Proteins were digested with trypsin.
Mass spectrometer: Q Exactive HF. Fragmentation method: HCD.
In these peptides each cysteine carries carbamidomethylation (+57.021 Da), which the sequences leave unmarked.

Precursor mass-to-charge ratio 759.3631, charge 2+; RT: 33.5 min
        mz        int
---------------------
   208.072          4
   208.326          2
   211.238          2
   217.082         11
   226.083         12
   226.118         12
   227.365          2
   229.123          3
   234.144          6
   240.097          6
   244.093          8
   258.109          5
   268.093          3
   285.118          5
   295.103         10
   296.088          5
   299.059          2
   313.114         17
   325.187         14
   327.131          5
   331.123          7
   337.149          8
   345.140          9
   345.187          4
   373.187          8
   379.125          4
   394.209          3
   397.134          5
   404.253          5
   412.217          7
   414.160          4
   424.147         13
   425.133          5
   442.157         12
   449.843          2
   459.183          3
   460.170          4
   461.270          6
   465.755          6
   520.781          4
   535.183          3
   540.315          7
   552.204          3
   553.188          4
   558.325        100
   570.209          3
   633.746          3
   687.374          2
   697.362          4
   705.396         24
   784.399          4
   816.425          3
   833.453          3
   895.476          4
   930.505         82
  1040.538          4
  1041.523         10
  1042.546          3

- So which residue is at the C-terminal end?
  Lysine, symbol K.

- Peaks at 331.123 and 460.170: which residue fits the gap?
  They sit 129.047 apart, and that matches glutamate (E) (residue mass 129.043).

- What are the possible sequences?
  {"ENSEQPQFPGK[Acetyl]SK": 0.99}

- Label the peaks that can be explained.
  217.082 (int. SE); 226.083 (b(2)-H2O); 226.118 (int. QP); 234.144 (y(2)); 240.097 (int. EQ-H2O); 244.093 (b(2)); 258.109 (int. EQ); 313.114 (b(3)-H2O); 325.187 (int. PGK[Acetyl]); 327.131 (int. SEQ-H2O); 331.123 (b(3)); 345.140 (int. SEQ); 373.187 (int. PQF); 404.253 (y(3)); 412.217 (int. PGK[Acetyl]S); 442.157 (b(4)-H2O); 459.183 (int. NSEQ); 460.170 (b(4)); 461.270 (y(4)); 465.755 (y(8)(2+)); 520.781 (y(9)-H2O(2+)); 540.315 (y(5)-H2O); 558.325 (y(5)); 570.209 (b(5)-H2O); 687.374 (y(6)-H2O); 697.362 (int. PQFPGK[Acetyl]); 705.396 (y(6)); 816.425 (y(7)-NH3); 833.453 (y(7)); 930.505 (y(8)); 1040.538 (y(9)-H2O); 1041.523 (y(9)-NH3)

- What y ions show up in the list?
  y2, y3, y4, y5, y6, y7 and y8.

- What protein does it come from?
  Bromodomain and PHD finger-containing protein 3 (BRPF3, Q9ULD4), residues 79 to 91.

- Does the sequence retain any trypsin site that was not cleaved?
  No missed cleavages.